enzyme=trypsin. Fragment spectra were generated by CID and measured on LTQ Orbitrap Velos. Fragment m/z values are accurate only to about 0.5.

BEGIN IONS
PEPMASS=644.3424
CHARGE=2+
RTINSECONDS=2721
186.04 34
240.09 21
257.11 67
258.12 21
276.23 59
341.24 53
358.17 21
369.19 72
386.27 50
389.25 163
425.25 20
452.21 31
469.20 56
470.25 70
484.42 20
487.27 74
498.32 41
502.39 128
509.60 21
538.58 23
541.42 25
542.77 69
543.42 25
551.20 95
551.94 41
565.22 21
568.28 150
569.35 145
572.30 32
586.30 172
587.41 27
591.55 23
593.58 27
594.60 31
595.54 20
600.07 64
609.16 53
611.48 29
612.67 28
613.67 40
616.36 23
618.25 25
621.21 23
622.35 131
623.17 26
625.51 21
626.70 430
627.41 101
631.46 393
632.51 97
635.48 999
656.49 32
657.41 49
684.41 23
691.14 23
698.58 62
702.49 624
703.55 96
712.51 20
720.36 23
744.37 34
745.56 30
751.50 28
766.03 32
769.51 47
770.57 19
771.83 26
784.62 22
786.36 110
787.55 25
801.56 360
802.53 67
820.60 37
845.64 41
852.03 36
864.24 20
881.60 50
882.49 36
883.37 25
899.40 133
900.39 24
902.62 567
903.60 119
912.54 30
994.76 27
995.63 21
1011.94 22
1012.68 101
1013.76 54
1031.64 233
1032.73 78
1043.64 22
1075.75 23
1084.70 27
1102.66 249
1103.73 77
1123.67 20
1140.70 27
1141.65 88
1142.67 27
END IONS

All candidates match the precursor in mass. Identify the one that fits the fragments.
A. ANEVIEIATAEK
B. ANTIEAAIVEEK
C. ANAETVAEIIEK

ANAETVAEIIEK, candidate C.

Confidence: confident
Explained peaks:
276.23 → y2
389.25 → y3
502.39 → y4
631.46 → y5
702.49 → y6
801.56 → y7
902.62 → y8
1031.64 → y9
1102.66 → y10
257.11 → b3
386.27 → b4
487.27 → b5
586.30 → b6
657.41 → b7
786.36 → b8
899.40 → b9
1012.68 → b10
1141.65 → b11
484.42 → y4-H2O
1084.70 → y10-H2O
240.09 → b3-NH3
369.19 → b4-NH3
469.20 → b5-H2O
470.25 → b5-NH3
568.28 → b6-H2O
881.60 → b9-H2O
1123.67 → b11-H2O
358.17 → a4
635.48 → p-H2O^2
587.41 → b6 13C
632.51 → y5 13C
703.55 → y6 13C
787.55 → b8 13C
802.53 → y7 13C
900.39 → b9 13C
903.60 → y8 13C
1013.76 → b10 13C
1032.73 → y9 13C
1103.73 → y10 13C
1142.67 → b11 13C